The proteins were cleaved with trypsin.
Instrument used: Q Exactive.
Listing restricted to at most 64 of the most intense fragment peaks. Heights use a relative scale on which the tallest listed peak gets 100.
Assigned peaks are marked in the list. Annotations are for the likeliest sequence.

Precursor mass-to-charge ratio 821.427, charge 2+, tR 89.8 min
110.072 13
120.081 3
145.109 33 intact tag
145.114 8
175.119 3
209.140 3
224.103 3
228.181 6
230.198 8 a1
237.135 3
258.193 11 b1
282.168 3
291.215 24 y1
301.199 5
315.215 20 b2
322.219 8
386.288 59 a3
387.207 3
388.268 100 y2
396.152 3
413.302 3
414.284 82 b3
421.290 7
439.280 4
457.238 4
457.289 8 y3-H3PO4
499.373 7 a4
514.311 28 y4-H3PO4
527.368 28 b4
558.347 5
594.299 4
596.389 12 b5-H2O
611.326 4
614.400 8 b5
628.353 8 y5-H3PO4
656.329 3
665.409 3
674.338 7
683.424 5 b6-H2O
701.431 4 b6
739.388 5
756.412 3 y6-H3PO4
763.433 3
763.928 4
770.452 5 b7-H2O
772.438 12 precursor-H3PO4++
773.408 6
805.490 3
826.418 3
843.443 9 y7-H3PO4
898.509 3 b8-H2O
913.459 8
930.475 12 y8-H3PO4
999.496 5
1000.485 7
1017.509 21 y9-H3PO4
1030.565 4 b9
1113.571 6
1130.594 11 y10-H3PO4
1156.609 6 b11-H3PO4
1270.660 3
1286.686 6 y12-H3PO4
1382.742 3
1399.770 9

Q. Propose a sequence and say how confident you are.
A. [+144.1021]-LGVLSSSQNGS[+79.9663]PK[+144.1021] (confident)

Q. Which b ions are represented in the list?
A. b1, b2, b3, b4, b5, b6 and b9.

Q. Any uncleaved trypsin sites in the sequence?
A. Zero.